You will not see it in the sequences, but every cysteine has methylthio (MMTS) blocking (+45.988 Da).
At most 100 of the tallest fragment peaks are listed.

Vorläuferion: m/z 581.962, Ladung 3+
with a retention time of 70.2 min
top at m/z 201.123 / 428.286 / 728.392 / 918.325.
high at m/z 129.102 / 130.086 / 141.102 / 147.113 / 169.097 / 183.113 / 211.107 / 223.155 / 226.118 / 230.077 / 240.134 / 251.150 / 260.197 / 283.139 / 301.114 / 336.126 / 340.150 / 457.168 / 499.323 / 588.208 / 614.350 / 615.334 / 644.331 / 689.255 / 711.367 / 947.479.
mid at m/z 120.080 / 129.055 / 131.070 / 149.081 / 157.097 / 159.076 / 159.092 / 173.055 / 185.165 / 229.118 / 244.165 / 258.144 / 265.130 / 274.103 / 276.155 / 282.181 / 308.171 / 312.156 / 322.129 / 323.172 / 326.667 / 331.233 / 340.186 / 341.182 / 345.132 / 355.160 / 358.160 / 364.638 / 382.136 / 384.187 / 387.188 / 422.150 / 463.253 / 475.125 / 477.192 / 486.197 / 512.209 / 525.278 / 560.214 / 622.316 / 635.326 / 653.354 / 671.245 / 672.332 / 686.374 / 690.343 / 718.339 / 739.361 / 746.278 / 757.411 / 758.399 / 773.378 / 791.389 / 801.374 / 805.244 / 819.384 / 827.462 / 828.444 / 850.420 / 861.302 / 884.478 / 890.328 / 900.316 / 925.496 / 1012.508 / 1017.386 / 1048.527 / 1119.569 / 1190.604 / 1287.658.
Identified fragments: no assignments
Proposed sequence: no peptide assigned

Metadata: Source species: Marchantia polymorpha. Proteolysis was carried out with trypsin. Peptides were fragmented with HCD and the spectra were recorded on Orbitrap Exploris 480.